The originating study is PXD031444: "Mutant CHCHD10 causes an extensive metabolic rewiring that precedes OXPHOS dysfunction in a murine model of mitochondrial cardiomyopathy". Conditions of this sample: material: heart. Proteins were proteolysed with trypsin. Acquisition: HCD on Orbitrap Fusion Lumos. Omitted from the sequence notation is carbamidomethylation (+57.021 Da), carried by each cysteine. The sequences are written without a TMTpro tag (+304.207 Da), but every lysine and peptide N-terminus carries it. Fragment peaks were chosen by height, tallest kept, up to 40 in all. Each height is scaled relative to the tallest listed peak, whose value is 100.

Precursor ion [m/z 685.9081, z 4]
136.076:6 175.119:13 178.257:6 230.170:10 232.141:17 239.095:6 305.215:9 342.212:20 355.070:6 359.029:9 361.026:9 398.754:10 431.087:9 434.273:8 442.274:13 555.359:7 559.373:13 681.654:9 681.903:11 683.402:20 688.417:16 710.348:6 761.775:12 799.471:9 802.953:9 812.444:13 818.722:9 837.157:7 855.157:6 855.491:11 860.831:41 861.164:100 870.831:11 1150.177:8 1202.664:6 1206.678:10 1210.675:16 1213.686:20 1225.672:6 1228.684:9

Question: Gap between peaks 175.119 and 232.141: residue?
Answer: Peak-to-peak difference 57.022; matches glycine (G), residue mass 57.021.

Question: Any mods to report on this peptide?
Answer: No, none to report.

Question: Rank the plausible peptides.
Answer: HLQLAIRNDEELNKLLGR
Reliability: 99%
Also possible: none

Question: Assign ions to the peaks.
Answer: y1 = 175.119, y2 = 232.141, cleaved tag = 305.215, b3++ = 342.212, b4++ = 398.754, b5++ = 434.273, b1 = 442.274, b2 = 555.359, y7++ = 559.373, p-NH3++++ = 681.654, p-NH3++++ 13C = 681.903, b9++ = 683.402, y9++ = 688.417, b14+++ = 761.775, b15+++ = 799.471, y11++ = 802.953, b11++ = 812.444, b16+++ = 837.157, y17++ = 1150.177

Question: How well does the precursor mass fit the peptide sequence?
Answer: +1.0 ppm, based on a calculated m/z of 685.9074.

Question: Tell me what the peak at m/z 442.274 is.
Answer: Peak m/z 442.274 -> b1: the first residue (H), charge 1+.